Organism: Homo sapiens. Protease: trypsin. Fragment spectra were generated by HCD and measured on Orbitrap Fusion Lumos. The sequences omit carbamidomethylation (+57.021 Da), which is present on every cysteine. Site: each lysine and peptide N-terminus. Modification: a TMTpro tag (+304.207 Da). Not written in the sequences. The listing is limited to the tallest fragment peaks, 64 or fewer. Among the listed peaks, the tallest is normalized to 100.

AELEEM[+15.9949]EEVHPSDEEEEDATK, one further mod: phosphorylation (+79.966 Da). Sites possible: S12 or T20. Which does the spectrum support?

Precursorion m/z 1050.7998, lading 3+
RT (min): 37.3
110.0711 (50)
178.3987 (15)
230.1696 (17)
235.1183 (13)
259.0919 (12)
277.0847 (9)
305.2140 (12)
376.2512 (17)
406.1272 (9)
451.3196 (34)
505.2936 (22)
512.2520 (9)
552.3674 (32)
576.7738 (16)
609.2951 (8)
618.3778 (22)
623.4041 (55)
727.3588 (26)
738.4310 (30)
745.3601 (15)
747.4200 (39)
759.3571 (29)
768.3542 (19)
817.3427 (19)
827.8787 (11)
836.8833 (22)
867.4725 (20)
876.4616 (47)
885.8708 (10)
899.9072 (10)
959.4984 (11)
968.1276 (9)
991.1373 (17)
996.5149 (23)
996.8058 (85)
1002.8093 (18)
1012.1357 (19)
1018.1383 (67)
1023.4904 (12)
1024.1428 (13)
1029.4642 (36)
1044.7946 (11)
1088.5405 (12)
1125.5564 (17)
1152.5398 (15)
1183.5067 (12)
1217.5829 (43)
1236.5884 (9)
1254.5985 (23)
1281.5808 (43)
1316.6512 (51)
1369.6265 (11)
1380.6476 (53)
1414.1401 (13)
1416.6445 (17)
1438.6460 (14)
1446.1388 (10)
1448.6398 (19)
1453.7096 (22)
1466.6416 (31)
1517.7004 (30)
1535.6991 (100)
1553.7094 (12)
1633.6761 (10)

It is on S12, making the peptide AELEEM[+15.9949]EEVHPS[+79.9663]DEEEEDATK. A fit to y2 at 552.3674, y3 at 623.4041 and y4 at 738.4310 is obtained with S12 and not with T20.

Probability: 0.99
Ion assignments: y11-H3PO4 at 1535.70 | p-H3PO4^3 at 1018.14 | y3 at 623.40 | b9 at 1380.65 | b9-CH4SO at 1316.65 | imm(H) at 110.07 | b5 at 876.46 | b8 at 1281.58 | b8-CH4SO at 1217.58 | b4 at 747.42 | p-CH4SO^3 at 1029.46 | y1 at 451.32 | y2 at 552.37 | b10 at 1517.70 | y4 at 738.43 | b10^2 at 759.36 | y8 at 1254.60 | y6 at 996.51 | y12-H3PO4^2 at 836.88 | b2 at 505.29 | b10-CH4SO at 1453.71 | b3 at 618.38 | y5 at 867.47 | y11-H3PO4^2 at 768.35 | y11^2 at 817.34 | b1 at 376.25 | y7 at 1125.56 | b7 at 1152.54 | y10-H3PO4 at 1438.65 | internal-HP at 235.12 | b6 at 1023.49 | b7-CH4SO at 1088.54 | internal-EE at 259.09 | whole tag at 305.21 | y9 at 1369.63 | p-H2O^3 at 1044.79 | b6-CH4SO at 959.50 | y11 at 1633.68 | b13-H3PO4^2 at 899.91 | y12^2 at 885.87 | internal-EEM[+15.9949] at 406.13 | y8-H2O at 1236.59 | internal-EM[+15.9949] at 277.08